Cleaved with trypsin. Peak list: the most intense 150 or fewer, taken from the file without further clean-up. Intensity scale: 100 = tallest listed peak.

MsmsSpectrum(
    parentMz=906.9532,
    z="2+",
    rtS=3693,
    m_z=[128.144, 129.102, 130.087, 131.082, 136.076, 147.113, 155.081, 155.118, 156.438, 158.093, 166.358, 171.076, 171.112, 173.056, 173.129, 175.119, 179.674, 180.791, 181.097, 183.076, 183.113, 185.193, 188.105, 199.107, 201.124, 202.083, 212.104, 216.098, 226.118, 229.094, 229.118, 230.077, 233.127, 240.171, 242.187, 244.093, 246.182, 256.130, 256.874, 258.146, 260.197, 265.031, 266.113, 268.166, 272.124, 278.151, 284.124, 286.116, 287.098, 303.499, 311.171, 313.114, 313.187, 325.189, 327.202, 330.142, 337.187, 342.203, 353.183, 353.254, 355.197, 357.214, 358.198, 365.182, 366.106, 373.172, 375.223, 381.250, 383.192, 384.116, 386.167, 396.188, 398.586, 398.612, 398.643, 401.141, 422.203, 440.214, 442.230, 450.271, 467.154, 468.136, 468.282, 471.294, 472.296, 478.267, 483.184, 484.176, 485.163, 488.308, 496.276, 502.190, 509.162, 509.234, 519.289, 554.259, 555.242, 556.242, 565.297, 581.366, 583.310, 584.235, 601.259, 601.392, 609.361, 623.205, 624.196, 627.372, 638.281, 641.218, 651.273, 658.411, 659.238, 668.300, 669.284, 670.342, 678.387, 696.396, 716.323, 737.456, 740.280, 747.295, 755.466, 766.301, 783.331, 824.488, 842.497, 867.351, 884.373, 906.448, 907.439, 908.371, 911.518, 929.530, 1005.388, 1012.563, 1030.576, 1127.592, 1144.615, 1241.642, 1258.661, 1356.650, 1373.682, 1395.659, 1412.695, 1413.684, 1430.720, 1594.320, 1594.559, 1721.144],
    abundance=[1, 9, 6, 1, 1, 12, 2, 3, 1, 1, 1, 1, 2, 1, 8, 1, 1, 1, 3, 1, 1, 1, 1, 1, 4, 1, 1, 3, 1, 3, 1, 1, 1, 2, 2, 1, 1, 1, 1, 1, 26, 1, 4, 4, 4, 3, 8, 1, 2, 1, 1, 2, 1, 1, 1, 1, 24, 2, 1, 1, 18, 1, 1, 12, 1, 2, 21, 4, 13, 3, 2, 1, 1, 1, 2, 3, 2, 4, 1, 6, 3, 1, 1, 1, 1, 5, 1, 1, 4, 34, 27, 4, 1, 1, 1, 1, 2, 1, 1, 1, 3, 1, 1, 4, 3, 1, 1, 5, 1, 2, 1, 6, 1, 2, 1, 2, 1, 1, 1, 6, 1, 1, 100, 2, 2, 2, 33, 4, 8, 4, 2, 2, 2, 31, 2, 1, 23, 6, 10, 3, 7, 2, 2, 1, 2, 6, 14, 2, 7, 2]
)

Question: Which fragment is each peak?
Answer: y1 at 147.113, y2 at 260.197, y3 at 375.223, y4 at 488.308, y5 at 601.392, y6 at 658.411, y7 at 755.466, y8 at 842.497, y9 at 929.530, y10 at 1030.576, y11 at 1144.615, y12 at 1258.661, y13 at 1373.682, y14 at 1430.720, b2 at 183.076, b3 at 284.124, b4 at 383.192, b5 at 440.214, b6 at 555.242, b7 at 669.284, b8 at 783.331, b9 at 884.373, y1-H2O at 129.102, y1-NH3 at 130.087, y2-H2O at 242.187, y3-H2O at 357.214, y3-NH3 at 358.198, y7-H2O at 737.456, y8-H2O at 824.488, y9-H2O at 911.518, y10-H2O at 1012.563, y11-NH3 at 1127.592, y12-NH3 at 1241.642, y14-H2O at 1412.695, y14-NH3 at 1413.684, b3-H2O at 266.113, b4-H2O at 365.182, b5-H2O at 422.203, b7-H2O at 651.273, b8-NH3 at 766.301, b9-NH3 at 867.351, a2 at 155.081, a3 at 256.130, a4 at 355.197, internal GI at 171.112, internal GD at 173.056, internal TV-CO at 173.129, internal TV-H2O at 183.113, internal NT-CO at 188.105, internal TV at 201.124, internal DN-CO at 202.083, internal NT at 216.098, internal NN at 229.094, internal LD at 229.118, internal DN at 230.077, internal TVG at 258.146, internal PGI at 268.166, internal VGD at 272.124, internal GDN at 287.098, internal NNT at 330.142, internal ILD at 342.203, internal TVGD at 373.172, internal PGIL at 381.250, internal VGDN at 386.167, internal GDNN at 401.141, internal PGILD at 496.276, internal PGILDL at 609.361, b6 isotope at 556.242

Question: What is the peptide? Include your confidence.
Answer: (-17.03)-QATVGDNNTSSPGILDLK, confident, 99%

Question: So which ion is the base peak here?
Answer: At m/z 755.466: y7, corresponding to the last 7 residues (PGILDLK), charge 1+.

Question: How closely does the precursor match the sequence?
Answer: theoretical_mz=906.9523; error=+1.0 ppm.

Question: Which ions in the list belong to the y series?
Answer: y1, y2, y3, y4, y5, y6, y7, y8, y9, y10, y11, y12, y13 and y14.